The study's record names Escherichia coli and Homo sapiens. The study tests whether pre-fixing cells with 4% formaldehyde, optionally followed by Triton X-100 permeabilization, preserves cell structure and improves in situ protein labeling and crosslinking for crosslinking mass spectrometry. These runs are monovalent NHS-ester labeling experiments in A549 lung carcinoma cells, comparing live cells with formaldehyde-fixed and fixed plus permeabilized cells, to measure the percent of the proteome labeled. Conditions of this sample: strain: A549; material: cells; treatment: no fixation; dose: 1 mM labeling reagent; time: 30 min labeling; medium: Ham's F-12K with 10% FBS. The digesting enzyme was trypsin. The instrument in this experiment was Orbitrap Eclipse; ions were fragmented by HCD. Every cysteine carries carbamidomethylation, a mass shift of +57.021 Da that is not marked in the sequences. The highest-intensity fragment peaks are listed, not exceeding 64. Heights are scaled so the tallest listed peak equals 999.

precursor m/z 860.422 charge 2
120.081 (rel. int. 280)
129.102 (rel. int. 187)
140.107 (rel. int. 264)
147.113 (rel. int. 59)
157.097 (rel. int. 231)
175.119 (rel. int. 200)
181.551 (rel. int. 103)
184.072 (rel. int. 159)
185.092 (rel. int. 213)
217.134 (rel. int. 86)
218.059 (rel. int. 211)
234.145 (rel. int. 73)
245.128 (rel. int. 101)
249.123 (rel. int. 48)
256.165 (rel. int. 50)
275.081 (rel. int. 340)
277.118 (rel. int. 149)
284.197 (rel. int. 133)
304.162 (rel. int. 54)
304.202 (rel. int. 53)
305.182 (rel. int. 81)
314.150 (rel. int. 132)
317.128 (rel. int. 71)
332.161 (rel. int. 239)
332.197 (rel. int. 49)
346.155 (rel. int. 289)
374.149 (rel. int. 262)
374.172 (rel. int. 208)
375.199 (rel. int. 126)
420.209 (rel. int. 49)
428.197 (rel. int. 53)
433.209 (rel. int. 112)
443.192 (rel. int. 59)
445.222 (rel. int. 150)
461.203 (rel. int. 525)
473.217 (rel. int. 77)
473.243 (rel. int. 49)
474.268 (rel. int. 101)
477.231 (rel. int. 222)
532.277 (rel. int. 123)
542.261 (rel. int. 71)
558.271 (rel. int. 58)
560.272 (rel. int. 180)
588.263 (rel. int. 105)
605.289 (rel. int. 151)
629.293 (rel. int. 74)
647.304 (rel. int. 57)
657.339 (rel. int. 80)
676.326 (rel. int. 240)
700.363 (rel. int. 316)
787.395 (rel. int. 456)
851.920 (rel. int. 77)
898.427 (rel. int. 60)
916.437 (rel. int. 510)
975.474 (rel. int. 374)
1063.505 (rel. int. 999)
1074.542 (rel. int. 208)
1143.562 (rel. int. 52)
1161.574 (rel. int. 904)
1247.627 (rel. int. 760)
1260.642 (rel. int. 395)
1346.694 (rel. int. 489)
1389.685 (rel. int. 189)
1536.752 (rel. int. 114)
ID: GCGVVK(+56.03)FESPEVAER
Reliability: fairly high, 90%
Theoretical neutral mass: 1718.8298 Da; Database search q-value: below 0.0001; Protein match: Heterogeneous nuclear ribonucleoprotein M (HNRNPM, P52272); Organism: Homo sapiens; Measured neutral mass: 1718.829 Da; Order not shown by the fragments: G1-C2, P10-E11
Peak assignments:
| m/z | ion |
|---|---|
| 1063.505 | y9 |
| 1247.627 | y10 |
| 461.203 | FESP internal |
| 916.437 | y8 |
| 1346.694 | y11 |
| 787.395 | y7 |
| 275.081 | b3 |
| 700.363 | y6 |
| 346.155 | a4 |
| 120.081 | F immonium |
| 374.149 | b4 |
| 157.097 | GV internal |
| 185.092 | SP internal |
| 218.059 | b2 |
| 175.119 | y1 |
| 129.102 | GV-CO internal |
| 445.222 | a5 |
| 277.118 | FE internal |
| 284.197 | VK(+56.03) internal |
| 375.199 | y3 |
| 474.268 | y4 |
| 657.339 | b6 |
| 473.217 | b5 |
| 317.128 | CGV internal |
| 898.427 | y8-H2O |
| 304.162 | y2 |
| 304.202 | K(+56.03)F-CO internal |
| 256.165 | GVV internal |
| 332.197 | K(+56.03)F internal |
| 249.123 | FE-CO internal |